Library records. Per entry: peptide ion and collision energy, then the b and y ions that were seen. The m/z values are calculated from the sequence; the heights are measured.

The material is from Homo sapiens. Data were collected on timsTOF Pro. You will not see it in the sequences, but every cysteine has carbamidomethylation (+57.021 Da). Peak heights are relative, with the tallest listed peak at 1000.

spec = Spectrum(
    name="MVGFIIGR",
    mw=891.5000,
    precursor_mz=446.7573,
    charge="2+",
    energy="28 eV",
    mz=[345.2245,458.3085,605.3770,662.3984,761.4669],
    rel=[163,166,237,1000,434],
    ion=["y3","y4","y5","y6","y7"]
)

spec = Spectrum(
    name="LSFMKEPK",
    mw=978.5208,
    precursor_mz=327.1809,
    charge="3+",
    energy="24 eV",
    mz=[244.1656,390.2097,501.3031,632.3436,779.4120],
    rel=[1000,800,705,619,324],
    ion=["y2","y6^2","y4","y5","y6"]
)

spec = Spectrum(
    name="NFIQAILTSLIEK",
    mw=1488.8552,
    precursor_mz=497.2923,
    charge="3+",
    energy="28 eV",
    mz=[375.2027,389.2395,502.3235,503.2613,574.2984,589.3555,687.3824,690.4033,803.4873],
    rel=[1000,63,419,339,333,161,287,299,776],
    ion=["b3","y3","y4","b4","b5","y5","b6","y6","y7"]
)

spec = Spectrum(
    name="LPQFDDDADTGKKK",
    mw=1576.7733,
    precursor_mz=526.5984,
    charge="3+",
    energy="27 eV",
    mz=[275.2078,339.2027,374.2216,403.3027,431.7351,460.3242,489.2485,546.7620,561.3719,620.2962,676.3988,684.3255,716.3412,732.8519,747.4359,831.3519,862.4629,902.3890,977.4898,1017.4160,1092.5167],
    rel=[341,436,536,304,432,536,1000,545,291,350,418,286,318,527,195,336,304,264,241,159,259],
    ion=["y2","b3","y7^2","y3","y8^2","y4","y9^2","y10^2","y5","y11^2","y6","y12^2","b13^2","y13^2","y7","b7","y8","b8","y9","b9","y10"]
)

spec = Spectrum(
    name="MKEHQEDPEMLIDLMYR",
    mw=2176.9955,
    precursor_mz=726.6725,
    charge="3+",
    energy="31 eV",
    mz=[338.1823,389.1853,405.7126,449.6898,462.2546,469.2228,498.2162,526.2442,527.7748,562.7375,582.3068,628.2578,640.8225,684.7997,697.3338,698.3360,741.3418,783.3454,810.4178,855.3973,895.4160,898.3723,923.5019,959.9373,1054.5424,1124.4677,1183.5850,1255.5082,1368.5923],
    rel=[189,203,50,635,640,419,1000,324,500,315,820,450,86,820,297,194,392,324,549,406,396,347,432,320,239,86,41,185,176],
    ion=["y2","b3","y6^2","b7^2","y7^2","y3","b8^2","b4","y8^2","b9^2","y4","b10^2","y10^2","b11^2","y5","y11^2","b12^2","b6","y6","b14^2","y14^2","b7","y7","y15^2","y8","b9","y9","b10","b11"]
)